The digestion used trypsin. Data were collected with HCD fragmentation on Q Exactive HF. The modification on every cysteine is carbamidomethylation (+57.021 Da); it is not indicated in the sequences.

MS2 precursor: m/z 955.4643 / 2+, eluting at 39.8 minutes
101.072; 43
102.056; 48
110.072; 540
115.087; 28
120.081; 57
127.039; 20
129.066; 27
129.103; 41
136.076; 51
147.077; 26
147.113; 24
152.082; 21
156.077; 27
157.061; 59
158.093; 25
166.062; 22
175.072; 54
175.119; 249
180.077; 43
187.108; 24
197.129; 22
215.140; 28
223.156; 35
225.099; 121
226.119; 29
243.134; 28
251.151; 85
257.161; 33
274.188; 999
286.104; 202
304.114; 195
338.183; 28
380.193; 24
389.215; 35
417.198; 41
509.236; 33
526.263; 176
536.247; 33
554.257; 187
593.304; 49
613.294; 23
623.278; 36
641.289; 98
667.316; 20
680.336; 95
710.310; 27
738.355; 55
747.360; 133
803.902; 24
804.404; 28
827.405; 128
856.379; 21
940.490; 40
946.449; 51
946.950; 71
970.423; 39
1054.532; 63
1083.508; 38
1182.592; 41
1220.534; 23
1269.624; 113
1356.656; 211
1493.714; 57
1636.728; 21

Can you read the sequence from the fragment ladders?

Since the precursor at m/z 955.4643 has charge 2+, its neutral mass is 1908.914 Da.

Reading from the C-terminal end, the y series starts at water plus a proton (19.018):
y1 175.119: +156.101 = R
y2 274.188: +99.069 = V
y3 389.215: +115.027 = D
y5 593.304: +204.089 = tentatively F + G, order unknown
y6 680.336: +87.032 = S
y7 827.405: +147.069 = F
y8 940.490: +113.085 = L/I
y9 1054.532: +114.042 = N
y10 1182.592: +128.060 = Q
y11 1269.624: +87.032 = S
y12 1356.656: +87.032 = S
y13 1493.714: +137.058 = H
The whole peptide (MH+) lies 416.21 above the last y ion, matching a stretch of undetermined residues

b ions: N-terminus first, starting mass one proton (1.007):
b2 175.072: +174.065 = a mass that would fit S + S
b3 304.114: +129.042 = a mass that would fit E
b4 417.198: +113.084 = L/I
b5 554.257: +137.059 = H
b6 641.289: +87.032 = S
b8 856.379: +215.090 = tentatively N + T, or Q + S, order unknown
b9 970.423: +114.044 = N
b10 1083.508: +113.085 = L/I
b ion 1636.728: +553.220 = a stretch of undetermined residues
What is left from the last b ion to MH+ less water: 255.18 = tentatively R + V, order unknown

Putting the steps together: [174.065][129.042]LHSSQNLFS[204.089]DVR. This is not a full sequence. Read L as L or I.

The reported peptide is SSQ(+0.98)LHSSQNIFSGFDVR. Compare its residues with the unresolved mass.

174.065 Da is SS, whose residues add up to 174.064.
129.042 Da is Q(+0.98), whose residues add up to 129.043.
204.089 Da is GF, whose residues add up to 204.090.
Whole peptide: calculated 1908.897 Da, measured 1908.914.

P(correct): 99%
Labelled peaks:
ion	m/z
immonium Q	101.07
immonium H	110.07
immonium F	120.08
a2	147.08
b2-H2O	157.06
y1-NH3	158.09
b2	175.07
y1	175.12
internal Q(+0.98)L-CO	215.14
internal LH-CO	223.16
internal HS	225.10
internal Q(+0.98)L	243.13
internal LH	251.15
y2-NH3	257.16
y2	274.19
b3-H2O	286.10
b3	304.11
internal LHS	338.18
internal Q(+0.98)LH	380.19
y3	389.22
b4	417.20
a5	526.26
b5-H2O	536.25
b5	554.26
y5	593.30
a6	613.29
b6-H2O	623.28
b6	641.29
y6	680.34
b7-H2O	710.31
y13-H2O^2+	738.36
y13^2+	747.36
y14^2+	803.90
y14^2+ isotope	804.40
y7	827.41
b8	856.38
y8	940.49
precursor-H2O^2+	946.45
precursor-NH3^2+	946.95
b9	970.42
y9	1054.53
b10	1083.51
y10	1182.59
y11	1269.62
y12	1356.66
y13	1493.71
b15	1636.73